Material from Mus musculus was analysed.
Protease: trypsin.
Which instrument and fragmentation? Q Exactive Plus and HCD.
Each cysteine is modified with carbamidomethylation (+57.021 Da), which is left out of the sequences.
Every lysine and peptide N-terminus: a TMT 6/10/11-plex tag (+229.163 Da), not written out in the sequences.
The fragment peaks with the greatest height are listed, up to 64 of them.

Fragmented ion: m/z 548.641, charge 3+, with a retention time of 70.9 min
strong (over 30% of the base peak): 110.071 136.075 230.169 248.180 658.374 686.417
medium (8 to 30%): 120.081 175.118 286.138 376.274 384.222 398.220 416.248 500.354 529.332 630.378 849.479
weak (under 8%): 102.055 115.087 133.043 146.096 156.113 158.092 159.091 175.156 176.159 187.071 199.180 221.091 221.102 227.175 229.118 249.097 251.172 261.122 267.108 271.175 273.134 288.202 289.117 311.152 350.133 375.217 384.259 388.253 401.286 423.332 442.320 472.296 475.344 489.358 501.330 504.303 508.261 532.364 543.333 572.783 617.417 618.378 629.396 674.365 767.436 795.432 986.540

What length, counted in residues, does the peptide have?
It has 11 residues.

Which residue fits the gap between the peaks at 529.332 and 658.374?
The spacing of 129.042 matches glutamate (E), whose residue mass is 129.043.

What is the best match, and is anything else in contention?
WIEHYGEVLIR - 99%

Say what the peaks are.
y1: 175.118
y2: 288.202
y3: 401.286
y4: 500.354
y5: 629.396
y6: 686.417
y7: 849.479
y8: 986.540
b1: 416.248
b2: 529.332
b3: 658.374
b4: 795.432
b4²⁺: 398.220
b6²⁺: 508.261
b7²⁺: 572.783
y1-NH3: 158.092
y2-NH3: 271.175
y3-NH3: 384.259
a1: 388.253
a3: 630.378
a4: 767.436
internal GE: 187.071
internal LI-CO: 199.180
internal YG: 221.091
internal LI: 227.175
internal EV: 229.118
internal EH-H2O: 249.097
internal EH: 267.108
internal GEV: 286.138
internal YGE: 350.133
imm. E: 102.055
imm. H: 110.071
imm. Y: 136.075
imm. W: 159.091
cleaved tag: 230.169

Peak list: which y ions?
y1, y2, y3, y4, y5, y6, y7 and y8.

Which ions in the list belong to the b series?
b1, b2, b3, b4, b6 and b7.

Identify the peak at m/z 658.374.
m/z 658.374 is identified as b3, representing the first 3 residues (WIE), charge 1+.